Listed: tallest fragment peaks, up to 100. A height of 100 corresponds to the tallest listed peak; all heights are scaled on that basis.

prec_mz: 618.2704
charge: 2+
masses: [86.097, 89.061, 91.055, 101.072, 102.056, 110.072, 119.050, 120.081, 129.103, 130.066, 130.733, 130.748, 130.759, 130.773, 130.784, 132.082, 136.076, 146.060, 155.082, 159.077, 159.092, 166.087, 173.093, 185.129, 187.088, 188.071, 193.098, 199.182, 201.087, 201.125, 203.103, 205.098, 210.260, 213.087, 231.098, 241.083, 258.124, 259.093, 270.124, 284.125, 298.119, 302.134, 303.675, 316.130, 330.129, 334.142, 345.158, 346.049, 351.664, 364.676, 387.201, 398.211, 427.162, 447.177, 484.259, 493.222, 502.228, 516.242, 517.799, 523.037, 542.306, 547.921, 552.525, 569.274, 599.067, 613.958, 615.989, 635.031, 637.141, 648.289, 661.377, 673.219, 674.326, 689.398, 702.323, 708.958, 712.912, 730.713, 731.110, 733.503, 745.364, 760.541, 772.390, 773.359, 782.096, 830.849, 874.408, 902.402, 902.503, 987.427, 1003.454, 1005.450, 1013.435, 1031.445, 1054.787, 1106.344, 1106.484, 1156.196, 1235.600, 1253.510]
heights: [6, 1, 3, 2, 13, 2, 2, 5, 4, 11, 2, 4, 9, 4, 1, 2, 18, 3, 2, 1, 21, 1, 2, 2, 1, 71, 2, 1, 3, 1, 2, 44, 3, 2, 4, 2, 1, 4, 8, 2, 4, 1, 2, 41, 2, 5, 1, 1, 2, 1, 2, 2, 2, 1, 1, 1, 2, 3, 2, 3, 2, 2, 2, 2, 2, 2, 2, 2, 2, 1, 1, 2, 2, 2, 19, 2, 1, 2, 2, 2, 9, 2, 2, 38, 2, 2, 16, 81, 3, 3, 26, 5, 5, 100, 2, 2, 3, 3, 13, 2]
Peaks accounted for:
ion	m/z
y1	205.098
y2	334.142
y7	1005.450
b2	231.098
b3	387.201
b4	516.242
b5	702.323
b5^2	351.664
b6	773.359
b7	902.402
b8	1031.445
y1-H2O	187.088
y2-H2O	316.130
y7-H2O	987.427
b2-H2O	213.087
b8-H2O	1013.435
a2	203.103
a5	674.326
a6	745.364
a7	874.408
a8	1003.454
int AE-CO	173.093
int AE	201.087
int EE-H2O	241.083
int WA	258.124
int EE	259.093
int AEE	330.129
imm. E	102.056
imm. W	159.092
Shortlist:
1) TEREWAEEW 0.99
Mods: none | Precursor mass error: +0.6 ppm | Matched intensity: 63% | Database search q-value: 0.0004 | From protein: Protein CBFA2T3 (CBFA2T3, O75081) | Order not shown by the fragments: T1-E2

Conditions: Species of origin: Homo sapiens. Experimental condition: material: xenograft tumor from NSG mouse; clinical group: acute myeloid leukemia; extract: MHC class I peptides. These are peptides measured without any protease digest. Recorded on Q Exactive HF.